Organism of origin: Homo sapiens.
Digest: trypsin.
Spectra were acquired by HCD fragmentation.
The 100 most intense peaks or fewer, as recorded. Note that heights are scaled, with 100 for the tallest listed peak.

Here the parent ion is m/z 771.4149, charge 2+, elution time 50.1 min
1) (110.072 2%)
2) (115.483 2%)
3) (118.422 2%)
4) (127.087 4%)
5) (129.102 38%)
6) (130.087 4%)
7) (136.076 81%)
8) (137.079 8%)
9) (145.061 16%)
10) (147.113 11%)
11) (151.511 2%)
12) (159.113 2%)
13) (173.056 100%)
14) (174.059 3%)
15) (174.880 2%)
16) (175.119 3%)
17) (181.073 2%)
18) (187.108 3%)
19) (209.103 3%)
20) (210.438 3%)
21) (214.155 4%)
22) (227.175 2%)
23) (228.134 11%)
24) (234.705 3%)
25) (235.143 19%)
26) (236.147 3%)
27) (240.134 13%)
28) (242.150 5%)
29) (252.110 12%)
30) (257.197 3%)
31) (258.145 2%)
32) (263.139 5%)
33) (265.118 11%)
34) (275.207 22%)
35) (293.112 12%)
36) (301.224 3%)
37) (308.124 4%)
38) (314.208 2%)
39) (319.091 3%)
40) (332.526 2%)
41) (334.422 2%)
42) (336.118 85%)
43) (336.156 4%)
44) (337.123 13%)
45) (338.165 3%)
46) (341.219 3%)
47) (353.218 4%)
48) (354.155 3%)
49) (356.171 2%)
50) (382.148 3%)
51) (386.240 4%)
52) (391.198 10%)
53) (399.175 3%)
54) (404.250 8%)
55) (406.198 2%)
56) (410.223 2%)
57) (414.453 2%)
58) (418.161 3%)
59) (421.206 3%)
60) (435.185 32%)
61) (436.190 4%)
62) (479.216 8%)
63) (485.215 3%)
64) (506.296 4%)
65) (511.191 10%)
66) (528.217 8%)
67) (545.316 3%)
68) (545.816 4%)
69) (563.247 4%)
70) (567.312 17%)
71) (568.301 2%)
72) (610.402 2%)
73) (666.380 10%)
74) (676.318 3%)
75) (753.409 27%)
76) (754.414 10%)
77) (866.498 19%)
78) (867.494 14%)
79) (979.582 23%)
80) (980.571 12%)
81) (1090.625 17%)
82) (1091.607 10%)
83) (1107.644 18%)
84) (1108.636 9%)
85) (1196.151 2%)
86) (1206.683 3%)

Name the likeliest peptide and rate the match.
[Carbamyl]-EYVQLISVYEKK
How sure: 0.99

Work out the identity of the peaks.
y1-H2O (129.102), y1-NH3 (130.087), imm. Y (136.076), imm. Y M+1 (137.079), a1 (145.061), y1 (147.113), internal SV-CO (159.113), b1 (173.056), b1 M+1 (174.059), internal SV (187.108), internal QL-CO (214.155), internal LI (227.175), internal VQ (228.134), internal YV-CO (235.143), internal YV-CO M+1 (236.147), internal EK-H2O (240.134), internal QL (242.150), y2-H2O (257.197), internal EK (258.145), internal YV (263.139), internal YE-CO (265.118), y2 (275.207), internal YE (293.112), a2 (308.124), internal LIS (314.208), b2 (336.118), b2 M+1 (337.123), internal VQL (341.219), y3-H2O (386.240), internal YVQ (391.198), y3 (404.250), internal YEK (421.206), b3 (435.185), b3 M+1 (436.190), internal SVYE (479.216), y9-H2O^2 (545.316), y9-NH3^2 (545.816), b4 (563.247), y4 (567.312), y5 (666.380), y6 (753.409), y6 M+1 (754.414), y7 (866.498), y8 (979.582), y9 (1107.644)

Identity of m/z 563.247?
m/z 563.247 is b4: the first 4 residues (EYVQ), charge 1+.

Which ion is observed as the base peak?
At m/z 173.056: b1, corresponding to the first residue (E), charge 1+.